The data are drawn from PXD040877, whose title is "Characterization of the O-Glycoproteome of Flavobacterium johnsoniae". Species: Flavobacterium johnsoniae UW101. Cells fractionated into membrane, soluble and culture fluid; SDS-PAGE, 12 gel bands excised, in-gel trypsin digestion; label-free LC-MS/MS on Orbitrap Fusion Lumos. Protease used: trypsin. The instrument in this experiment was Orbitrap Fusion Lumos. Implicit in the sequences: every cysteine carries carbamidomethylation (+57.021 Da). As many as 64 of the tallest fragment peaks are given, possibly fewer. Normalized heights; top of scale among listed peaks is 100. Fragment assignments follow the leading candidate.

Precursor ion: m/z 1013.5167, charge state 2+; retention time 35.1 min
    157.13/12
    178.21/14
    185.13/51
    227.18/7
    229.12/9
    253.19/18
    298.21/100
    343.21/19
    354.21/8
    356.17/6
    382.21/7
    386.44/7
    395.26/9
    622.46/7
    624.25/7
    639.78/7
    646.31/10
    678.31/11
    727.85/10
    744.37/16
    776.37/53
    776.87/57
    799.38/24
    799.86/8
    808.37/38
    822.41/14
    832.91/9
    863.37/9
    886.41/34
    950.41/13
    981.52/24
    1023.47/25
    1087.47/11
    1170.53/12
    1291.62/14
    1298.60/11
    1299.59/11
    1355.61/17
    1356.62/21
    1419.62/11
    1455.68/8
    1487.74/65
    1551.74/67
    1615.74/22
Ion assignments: 343.21 -> y3 +PAR, 863.37 -> y7, 950.41 -> y8 +S, 1087.47 -> y9 +H, 1419.62 -> y13, 1615.74 -> y15 +PV, 808.37 -> y15(2+), 185.13 -> b2 +AL, 298.21 -> b3 +I, 799.38 -> y7-CH4SO, 886.41 -> y8-CH4SO, 1023.47 -> y9-CH4SO, 1170.53 -> y10-CH4SO, 1298.60 -> y12-CH4SO, 1355.61 -> y13-CH4SO, 1551.74 -> y15-CH4SO, 776.37 -> y15-CH4SO(2+), 799.86 -> y15-NH3(2+), 157.13 -> a2, 981.52 -> parent-CH4SO(2+), 356.17 -> int AFH, 382.21 -> int PVGGA, 776.87 -> y15-CH4SO(2+) isotope, 1299.59 -> y12-CH4SO isotope, 1356.62 -> y13-CH4SO isotope
Matches:
- ALILPVGGAFHSPM[Oxidation]M[Oxidation]EPAR [high, 90%]
Modified residues: oxidation on M14 and oxidation on M15
Theoretical neutral mass: 2025.0176 Da
Source protein: Malonyl CoA-acyl carrier protein transacylase (Fjoh_1730, A5FJ54)
Position in protein: 184-202
Protein's organism: Flavobacterium johnsoniae
Residues the ladder does not order: A1-L2, P5-V6, G7-F10, P13-E16, P17-R19